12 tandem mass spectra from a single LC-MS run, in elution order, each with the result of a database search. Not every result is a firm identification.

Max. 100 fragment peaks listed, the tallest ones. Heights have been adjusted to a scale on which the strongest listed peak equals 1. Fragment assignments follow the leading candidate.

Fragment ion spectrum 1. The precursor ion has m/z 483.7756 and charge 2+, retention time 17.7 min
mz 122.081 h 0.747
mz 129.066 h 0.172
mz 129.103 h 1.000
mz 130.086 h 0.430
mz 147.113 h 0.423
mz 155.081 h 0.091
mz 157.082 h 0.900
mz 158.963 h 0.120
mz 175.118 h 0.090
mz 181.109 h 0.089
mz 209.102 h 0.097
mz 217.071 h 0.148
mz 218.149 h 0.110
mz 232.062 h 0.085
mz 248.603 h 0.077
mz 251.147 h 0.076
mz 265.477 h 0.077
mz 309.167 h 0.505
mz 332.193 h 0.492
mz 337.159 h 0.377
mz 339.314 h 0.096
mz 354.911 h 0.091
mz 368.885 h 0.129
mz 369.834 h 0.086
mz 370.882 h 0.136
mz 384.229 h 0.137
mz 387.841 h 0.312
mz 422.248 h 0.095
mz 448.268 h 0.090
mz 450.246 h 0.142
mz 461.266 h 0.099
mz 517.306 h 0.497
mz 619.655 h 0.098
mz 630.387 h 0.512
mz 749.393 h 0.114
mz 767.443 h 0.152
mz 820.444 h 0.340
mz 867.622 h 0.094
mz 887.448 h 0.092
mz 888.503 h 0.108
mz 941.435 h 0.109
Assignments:
* 147.11 = y1
* 218.15 = y2
* 332.19 = y4
* 517.31 = y5
* 630.39 = y6
* 767.44 = y7
* 384.23 = y7^2
* 448.27 = y9^2
* 129.07 = b2
* 337.16 = b4
* 450.25 = b5
* 749.39 = b8
* 820.44 = b9
* 129.10 = y1-18
* 130.09 = y1-17
* 309.17 = a4
* 422.25 = a5
* 181.11 = int. AH-28
* 209.10 = int. AH
* 251.15 = int. HL
Match: AGAHLK[Carbamidomethyl]GGAK
Assignment confidence: medium

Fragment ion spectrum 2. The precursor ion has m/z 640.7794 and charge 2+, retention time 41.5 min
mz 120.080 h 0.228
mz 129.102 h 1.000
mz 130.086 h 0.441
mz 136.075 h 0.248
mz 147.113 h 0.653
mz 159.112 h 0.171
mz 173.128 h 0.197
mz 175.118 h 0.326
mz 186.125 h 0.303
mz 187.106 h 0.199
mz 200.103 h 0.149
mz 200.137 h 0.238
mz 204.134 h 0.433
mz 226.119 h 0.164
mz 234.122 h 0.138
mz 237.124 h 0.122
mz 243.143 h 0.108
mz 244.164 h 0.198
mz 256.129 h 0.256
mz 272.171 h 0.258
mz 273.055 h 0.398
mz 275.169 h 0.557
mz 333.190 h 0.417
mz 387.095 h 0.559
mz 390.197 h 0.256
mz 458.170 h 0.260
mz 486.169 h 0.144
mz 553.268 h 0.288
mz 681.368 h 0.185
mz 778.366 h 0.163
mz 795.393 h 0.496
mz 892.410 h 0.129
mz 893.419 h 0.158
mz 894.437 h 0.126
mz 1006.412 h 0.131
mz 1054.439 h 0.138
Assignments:
* 147.11 = y1
* 204.13 = y2
* 275.17 = y3
* 390.20 = y4
* 553.27 = y5
* 681.37 = y6
* 795.39 = y7
* 273.06 = b2
* 387.10 = b3
* 486.17 = b4
* 1006.41 = b8
* 129.10 = y1-18
* 130.09 = y1-17
* 186.13 = y2-18
* 187.11 = y2-17
* 778.37 = y7-17
* 458.17 = a4
* 136.08 = imm Y
Match: C[Pyro-carbamidomethyl]ENVNKYDAGK
Assignment confidence: medium

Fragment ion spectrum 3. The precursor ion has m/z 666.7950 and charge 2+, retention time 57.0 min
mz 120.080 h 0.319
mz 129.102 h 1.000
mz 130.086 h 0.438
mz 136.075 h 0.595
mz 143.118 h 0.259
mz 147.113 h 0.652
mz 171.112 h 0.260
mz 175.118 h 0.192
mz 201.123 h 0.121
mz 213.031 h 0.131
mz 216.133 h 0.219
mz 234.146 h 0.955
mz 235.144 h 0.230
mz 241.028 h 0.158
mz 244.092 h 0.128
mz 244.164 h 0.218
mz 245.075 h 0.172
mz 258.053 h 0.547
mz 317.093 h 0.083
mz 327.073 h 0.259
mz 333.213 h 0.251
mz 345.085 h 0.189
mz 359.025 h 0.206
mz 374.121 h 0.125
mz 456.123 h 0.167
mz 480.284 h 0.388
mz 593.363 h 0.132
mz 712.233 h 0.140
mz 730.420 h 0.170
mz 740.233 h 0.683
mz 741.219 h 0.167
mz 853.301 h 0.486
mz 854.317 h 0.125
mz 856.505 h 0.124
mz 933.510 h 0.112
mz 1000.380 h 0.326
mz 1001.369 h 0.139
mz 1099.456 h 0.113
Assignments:
* 147.11 = y1
* 234.15 = y2
* 333.21 = y3
* 480.28 = y4
* 593.36 = y5
* 730.42 = y6
* 258.05 = b2
* 345.09 = b3
* 740.23 = b6
* 853.30 = b7
* 1000.38 = b8
* 1099.46 = b9
* 129.10 = y1-18
* 130.09 = y1-17
* 216.13 = y2-18
* 241.03 = b2-17
* 327.07 = b3-18
* 456.12 = b4-18
* 317.09 = a3
* 712.23 = a6
* 120.08 = imm F
Match: C[Carbamidomethyl]N[Ammonia-loss]SEEHIFVSK
Assignment confidence: medium

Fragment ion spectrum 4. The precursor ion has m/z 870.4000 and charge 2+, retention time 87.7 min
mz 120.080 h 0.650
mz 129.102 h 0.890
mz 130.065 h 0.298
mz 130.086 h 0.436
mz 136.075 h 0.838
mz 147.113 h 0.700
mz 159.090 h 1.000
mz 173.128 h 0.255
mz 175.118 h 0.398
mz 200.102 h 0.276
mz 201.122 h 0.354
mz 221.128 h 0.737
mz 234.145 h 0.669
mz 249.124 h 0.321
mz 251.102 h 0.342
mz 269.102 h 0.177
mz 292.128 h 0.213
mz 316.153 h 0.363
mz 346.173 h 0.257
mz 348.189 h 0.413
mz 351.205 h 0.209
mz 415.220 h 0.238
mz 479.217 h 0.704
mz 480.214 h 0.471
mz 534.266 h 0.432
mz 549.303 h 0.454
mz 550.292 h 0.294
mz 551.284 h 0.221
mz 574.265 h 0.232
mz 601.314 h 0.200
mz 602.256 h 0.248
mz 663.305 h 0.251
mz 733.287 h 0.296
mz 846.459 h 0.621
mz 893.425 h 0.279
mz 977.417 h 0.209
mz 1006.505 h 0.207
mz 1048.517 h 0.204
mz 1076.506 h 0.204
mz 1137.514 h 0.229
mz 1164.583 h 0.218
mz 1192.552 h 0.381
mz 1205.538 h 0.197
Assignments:
* 147.11 = y1
* 234.15 = y2
* 348.19 = y3
* 534.27 = y4
* 663.31 = y5
* 893.43 = y7
* 1006.51 = y8
* 249.12 = b2
* 602.26 = b5
* 733.29 = b6
* 977.42 = b8
* 1076.51 = b9
* 1205.54 = b10
* 129.10 = y1-18
* 130.09 = y1-17
* 480.21 = b8-18^2
* 221.13 = a2
* 574.27 = a5
* 120.08 = imm F
* 159.09 = imm W
Match: TFTDHMLMVEWNSK selected as M+1
Assignment confidence: high
Mods: none

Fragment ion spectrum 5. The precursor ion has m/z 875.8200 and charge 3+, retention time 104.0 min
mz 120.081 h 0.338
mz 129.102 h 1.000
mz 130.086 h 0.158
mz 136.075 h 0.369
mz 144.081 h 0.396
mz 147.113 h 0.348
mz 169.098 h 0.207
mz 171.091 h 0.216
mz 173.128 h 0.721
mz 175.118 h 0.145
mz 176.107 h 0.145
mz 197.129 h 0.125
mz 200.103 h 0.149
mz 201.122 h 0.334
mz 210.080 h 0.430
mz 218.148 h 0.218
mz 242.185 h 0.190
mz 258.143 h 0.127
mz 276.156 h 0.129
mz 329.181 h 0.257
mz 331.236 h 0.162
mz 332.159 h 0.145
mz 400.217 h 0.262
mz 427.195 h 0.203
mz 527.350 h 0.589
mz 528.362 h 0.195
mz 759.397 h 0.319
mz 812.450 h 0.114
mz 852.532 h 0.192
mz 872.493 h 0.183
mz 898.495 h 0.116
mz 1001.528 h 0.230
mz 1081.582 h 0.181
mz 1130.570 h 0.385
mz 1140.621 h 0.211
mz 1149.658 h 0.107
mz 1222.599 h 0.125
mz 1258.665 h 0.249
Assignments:
* 147.11 = y1
* 276.16 = y2
* 759.40 = y7
* 872.49 = y8
* 1001.53 = y9
* 1130.57 = y10
* 1258.67 = y11
* 201.12 = b2
* 329.18 = b3
* 400.22 = b4
* 898.50 = b8
* 1140.62 = b10
* 129.10 = y1-18
* 130.09 = y1-17
* 258.14 = y2-18
* 173.13 = a2
* 200.10 = int. QA
* 242.19 = int. LK
Match: TVQALKQEIEILKEEIGNAQLEK selected as M+1
Assignment confidence: high
Mods: none

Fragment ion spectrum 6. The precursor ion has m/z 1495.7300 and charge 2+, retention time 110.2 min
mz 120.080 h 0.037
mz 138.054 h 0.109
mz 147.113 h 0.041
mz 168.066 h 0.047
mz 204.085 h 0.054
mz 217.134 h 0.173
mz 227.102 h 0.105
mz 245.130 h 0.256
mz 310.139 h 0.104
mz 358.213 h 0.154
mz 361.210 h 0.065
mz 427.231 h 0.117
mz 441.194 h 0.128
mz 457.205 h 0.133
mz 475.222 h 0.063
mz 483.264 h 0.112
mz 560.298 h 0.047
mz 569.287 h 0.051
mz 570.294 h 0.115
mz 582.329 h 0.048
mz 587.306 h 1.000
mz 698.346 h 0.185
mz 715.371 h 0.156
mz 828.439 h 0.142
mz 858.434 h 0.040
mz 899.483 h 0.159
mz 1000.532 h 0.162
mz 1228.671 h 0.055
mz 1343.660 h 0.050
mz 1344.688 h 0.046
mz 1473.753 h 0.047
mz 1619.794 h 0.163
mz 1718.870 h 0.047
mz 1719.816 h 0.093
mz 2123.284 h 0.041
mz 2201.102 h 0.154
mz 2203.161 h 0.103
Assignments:
* 147.11 = y1
* 361.21 = y3
* 587.31 = y5
* 715.37 = y6
* 828.44 = y7
* 899.48 = y8
* 1000.53 = y9
* 1343.66 = y12
* 1619.79 = y14
* 1718.87 = y15
* 2201.10 = y20
* 475.22 = b4
* 569.29 = y5-18
* 698.35 = y6-17
* 310.14 = b3-18
* 457.21 = b4-18
* 570.29 = b5-18
* 217.13 = int. PF-28
* 227.10 = int. PE
* 245.13 = int. PF
* 358.21 = int. PFL
* 582.33 = int. PGTNLV
* 120.08 = imm F
Match: ETPFLSNPGTNLVFEDEVTALQPEVDK selected as M+1
Assignment confidence: medium
Could also be: ETPFLSN[Deamidated]PGTNLVFEDEVTALQPEVDK - very low

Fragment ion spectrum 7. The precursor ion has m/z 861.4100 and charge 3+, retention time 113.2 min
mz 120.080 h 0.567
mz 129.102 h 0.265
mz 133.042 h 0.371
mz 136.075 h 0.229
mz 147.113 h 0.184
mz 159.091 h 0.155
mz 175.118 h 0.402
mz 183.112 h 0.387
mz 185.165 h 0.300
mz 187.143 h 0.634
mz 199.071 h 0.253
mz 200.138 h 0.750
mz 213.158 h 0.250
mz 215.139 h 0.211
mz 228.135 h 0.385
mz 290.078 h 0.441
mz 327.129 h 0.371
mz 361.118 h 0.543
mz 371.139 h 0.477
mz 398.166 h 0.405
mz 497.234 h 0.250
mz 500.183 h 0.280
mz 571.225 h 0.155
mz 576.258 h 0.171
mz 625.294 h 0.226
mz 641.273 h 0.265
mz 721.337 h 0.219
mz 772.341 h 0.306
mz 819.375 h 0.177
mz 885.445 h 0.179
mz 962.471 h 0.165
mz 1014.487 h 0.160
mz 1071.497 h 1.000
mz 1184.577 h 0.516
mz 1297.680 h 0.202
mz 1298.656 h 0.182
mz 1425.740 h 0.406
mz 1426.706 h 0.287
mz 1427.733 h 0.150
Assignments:
* 175.12 = y1
* 772.34 = y6
* 885.45 = y7
* 1014.49 = y8
* 1071.50 = y9
* 1184.58 = y10
* 1297.68 = y11
* 1425.74 = y12
* 228.14 = b2
* 371.14 = b3-17
* 500.18 = b4-17
* 571.23 = b5-17
* 641.27 = b6-18
* 200.14 = a2
* 327.13 = int. PDN
* 361.12 = int. C[Carbamidomethyl]EA
* 398.17 = int. APDN
* 497.23 = int. PDNAV
* 625.29 = int. PDNAVQ
* 133.04 = imm C(cam)
Match: QVC[Carbamidomethyl]EAAPDNAVQLLGELMNQSHR selected as M+2
Assignment confidence: low
Could also be: QVC[Carbamidomethyl]EAAPDN[Deamidated]AVQLLGELMNQSHR selected as M+1 - low

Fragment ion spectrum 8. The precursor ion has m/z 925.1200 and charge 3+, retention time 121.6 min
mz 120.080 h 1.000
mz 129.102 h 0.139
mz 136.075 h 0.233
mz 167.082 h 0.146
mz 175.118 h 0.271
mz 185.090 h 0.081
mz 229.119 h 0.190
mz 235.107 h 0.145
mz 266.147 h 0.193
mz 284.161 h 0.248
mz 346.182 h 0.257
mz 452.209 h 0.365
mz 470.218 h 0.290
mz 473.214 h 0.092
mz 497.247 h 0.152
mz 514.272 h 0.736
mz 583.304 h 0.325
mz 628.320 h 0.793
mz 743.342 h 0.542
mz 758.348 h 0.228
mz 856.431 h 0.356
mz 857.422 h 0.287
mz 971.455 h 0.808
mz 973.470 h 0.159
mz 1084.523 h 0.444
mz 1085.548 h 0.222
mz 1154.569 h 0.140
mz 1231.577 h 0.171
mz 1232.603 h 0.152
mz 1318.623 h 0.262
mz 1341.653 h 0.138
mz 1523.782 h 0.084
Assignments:
* 175.12 = y1
* 346.18 = y3
* 514.27 = y5
* 628.32 = y6
* 743.34 = y7
* 856.43 = y8
* 971.46 = y9
* 1084.52 = y10
* 1231.58 = y11
* 1318.62 = y12
* 470.22 = b5
* 583.30 = b6
* 1154.57 = b13
* 497.25 = y5-17
* 452.21 = b5-18
* 167.08 = int. PS-18
* 185.09 = int. PS
* 229.12 = int. DL
* 235.11 = int. SF
* 266.15 = int. PSV-18
* 284.16 = int. PSV
* 120.08 = imm F
Match: GEPSVIGGGPGFVADLSFLDLDNPAGNR selected as M+2
Assignment confidence: fairly high
Mods: none

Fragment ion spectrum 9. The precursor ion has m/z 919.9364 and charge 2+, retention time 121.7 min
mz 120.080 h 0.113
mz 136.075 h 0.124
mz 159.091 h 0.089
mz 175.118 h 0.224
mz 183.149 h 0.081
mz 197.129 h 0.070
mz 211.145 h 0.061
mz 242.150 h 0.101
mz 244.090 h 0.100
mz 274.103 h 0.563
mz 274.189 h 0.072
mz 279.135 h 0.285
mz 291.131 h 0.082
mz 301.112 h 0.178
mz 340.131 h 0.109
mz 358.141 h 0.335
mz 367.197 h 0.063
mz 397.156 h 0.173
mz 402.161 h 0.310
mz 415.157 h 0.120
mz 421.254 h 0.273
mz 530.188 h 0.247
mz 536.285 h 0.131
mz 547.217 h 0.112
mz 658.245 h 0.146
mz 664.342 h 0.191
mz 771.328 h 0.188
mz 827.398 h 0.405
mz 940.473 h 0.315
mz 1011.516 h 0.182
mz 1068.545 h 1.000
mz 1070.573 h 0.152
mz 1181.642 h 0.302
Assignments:
* 175.12 = y1
* 274.19 = y2
* 421.25 = y3
* 536.29 = y4
* 664.34 = y5
* 827.40 = y6
* 940.47 = y7
* 1011.52 = y8
* 1068.55 = y9
* 1181.64 = y10
* 358.14 = b3
* 415.16 = b4
* 530.19 = b5
* 658.25 = b6
* 771.33 = b7
* 340.13 = b3-18
* 397.16 = b4-18
* 242.15 = int. QL
* 244.09 = int. DQ
* 274.10 = int. TGD
* 301.11 = int. GDQ
* 402.16 = int. TGDQ
* 120.08 = imm F
* 136.08 = imm Y
Match: C[Pyro-carbamidomethyl]ITGDQLGALYQDFVR
Assignment confidence: medium

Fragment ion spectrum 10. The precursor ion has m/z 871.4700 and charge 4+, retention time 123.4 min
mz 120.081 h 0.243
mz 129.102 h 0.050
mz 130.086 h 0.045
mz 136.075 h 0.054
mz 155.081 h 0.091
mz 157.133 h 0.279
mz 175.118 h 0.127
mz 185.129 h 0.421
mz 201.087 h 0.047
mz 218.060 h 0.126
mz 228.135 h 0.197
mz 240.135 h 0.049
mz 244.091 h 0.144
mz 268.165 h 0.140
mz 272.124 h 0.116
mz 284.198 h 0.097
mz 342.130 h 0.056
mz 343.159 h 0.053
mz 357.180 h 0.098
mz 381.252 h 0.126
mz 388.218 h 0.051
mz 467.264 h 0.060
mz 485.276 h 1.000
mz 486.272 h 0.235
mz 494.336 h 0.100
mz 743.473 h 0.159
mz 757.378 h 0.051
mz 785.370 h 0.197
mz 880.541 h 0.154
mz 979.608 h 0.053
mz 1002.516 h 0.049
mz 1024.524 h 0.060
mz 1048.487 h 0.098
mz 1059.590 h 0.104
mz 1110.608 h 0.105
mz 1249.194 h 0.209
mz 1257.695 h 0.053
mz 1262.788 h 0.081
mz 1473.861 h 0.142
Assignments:
* 175.12 = y1
* 743.47 = y7
* 880.54 = y8
* 979.61 = y9
* 1473.86 = y14
* 1002.52 = y18^2
* 1249.19 = y23^2
* 185.13 = b2
* 284.20 = b3
* 157.13 = a2
* 268.17 = int. LPG
* 381.25 = int. LPGL
* 494.34 = int. PGLIL
* 120.08 = imm F
Match: AIVQDQGC[Carbamidomethyl]LPGLILFMDHPNPSVVHSALLALR selected as M+1
Assignment confidence: fairly high
Mods: carbamidomethylation on C8

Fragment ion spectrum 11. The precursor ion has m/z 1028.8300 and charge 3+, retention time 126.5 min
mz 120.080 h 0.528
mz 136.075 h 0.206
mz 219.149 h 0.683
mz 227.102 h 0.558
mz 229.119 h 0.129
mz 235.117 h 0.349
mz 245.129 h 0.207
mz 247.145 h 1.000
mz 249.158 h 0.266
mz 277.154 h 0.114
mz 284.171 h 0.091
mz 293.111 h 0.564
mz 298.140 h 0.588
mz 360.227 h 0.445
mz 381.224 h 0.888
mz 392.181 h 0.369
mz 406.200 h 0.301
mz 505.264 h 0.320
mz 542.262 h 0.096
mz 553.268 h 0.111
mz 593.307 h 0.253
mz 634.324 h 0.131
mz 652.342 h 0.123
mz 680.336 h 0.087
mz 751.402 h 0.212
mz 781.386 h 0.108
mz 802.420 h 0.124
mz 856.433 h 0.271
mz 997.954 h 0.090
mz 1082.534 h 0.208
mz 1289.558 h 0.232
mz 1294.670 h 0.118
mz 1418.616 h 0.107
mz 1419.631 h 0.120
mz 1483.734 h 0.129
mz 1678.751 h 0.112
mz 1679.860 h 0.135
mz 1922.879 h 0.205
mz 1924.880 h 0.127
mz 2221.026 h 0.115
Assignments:
* 284.17 = y2
* 381.22 = y3
* 593.31 = y5
* 680.34 = y6
* 781.39 = y7
* 1289.56 = y11
* 1418.62 = y12
* 1678.75 = y14
* 1922.88 = y16
* 247.15 = b2
* 360.23 = b3
* 652.34 = b5
* 751.40 = b6
* 634.32 = b5-18
* 219.15 = a2
* 227.10 = int. PE
* 229.12 = int. EV
* 235.12 = int. PH
* 245.13 = int. PF
* 249.16 = int. LY-28
* 277.15 = int. LY
* 293.11 = int. YE
* 298.14 = int. PEA
* 392.18 = int. YEV
* 406.20 = int. LYE
* 505.26 = int. LYEV
* 542.26 = int. PEAPF
* 553.27 = int. FLYE
* 120.08 = imm F
* 136.08 = imm Y
* 1419.63 = y12 isotope
Match: VFLYEVIPEAPFFLEC[Carbamidomethyl]NSFTSPDPHK selected as M+1
Assignment confidence: high
Mods: carbamidomethylation on C16

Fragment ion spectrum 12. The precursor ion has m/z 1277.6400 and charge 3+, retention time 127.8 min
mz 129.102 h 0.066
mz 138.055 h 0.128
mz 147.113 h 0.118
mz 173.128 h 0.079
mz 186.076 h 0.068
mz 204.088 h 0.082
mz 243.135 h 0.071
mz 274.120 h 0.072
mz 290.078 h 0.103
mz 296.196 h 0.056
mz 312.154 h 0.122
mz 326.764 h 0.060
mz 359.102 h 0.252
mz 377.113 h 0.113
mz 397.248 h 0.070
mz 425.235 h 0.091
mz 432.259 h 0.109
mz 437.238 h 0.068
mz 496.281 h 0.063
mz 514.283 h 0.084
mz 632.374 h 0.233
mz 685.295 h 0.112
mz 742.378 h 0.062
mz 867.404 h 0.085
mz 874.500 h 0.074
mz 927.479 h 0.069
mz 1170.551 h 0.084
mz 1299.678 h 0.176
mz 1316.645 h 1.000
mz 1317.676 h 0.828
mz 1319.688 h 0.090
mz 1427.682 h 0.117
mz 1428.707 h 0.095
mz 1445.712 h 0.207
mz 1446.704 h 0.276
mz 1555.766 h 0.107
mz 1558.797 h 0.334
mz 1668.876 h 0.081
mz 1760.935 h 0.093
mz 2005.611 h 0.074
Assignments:
* 147.11 = y1
* 432.26 = y3
* 632.37 = y5
* 874.50 = y7
* 1316.65 = y11
* 1445.71 = y12
* 1558.80 = y13
* 243.14 = b2
* 514.28 = b5
* 927.48 = b9
* 1427.68 = b14
* 1555.77 = b15
* 1668.88 = b16
* 129.10 = y1-18
* 1428.71 = y12-17
* 312.15 = b3-18
* 425.24 = b4-18
* 496.28 = b5-18
* 274.12 = int. LC[Carbamidomethyl]
* 290.08 = int. C[Carbamidomethyl]E
* 359.10 = int. C[Carbamidomethyl]ES-18
* 377.11 = int. C[Carbamidomethyl]ES
* 685.30 = int. PGC[Carbamidomethyl]QLE
* 1446.70 = y12 isotope
Match: ELSLAGNELKDEGAQLLC[Carbamidomethyl]ESLLEPGC[Carbamidomethyl]QLESLWVK selected as M+2
Assignment confidence: fairly high
Mods: carbamidomethylation on C18 and carbamidomethylation on C26

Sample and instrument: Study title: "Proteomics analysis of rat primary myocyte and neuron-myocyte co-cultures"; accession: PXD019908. This one is from Rattus norvegicus. The study asks how sympathetic neurons affect cardiomyocyte network dynamics and conduction, using neonatal rat cardiomyocyte monocultures and sympathetic stellate neuron–cardiomyocyte co-cultures. Label-free proteomics compared co-cultures with myocyte monocultures. Only the co-culture runs are in this set. Digestion protease: trypsin. MS/MS acquired on Q Exactive.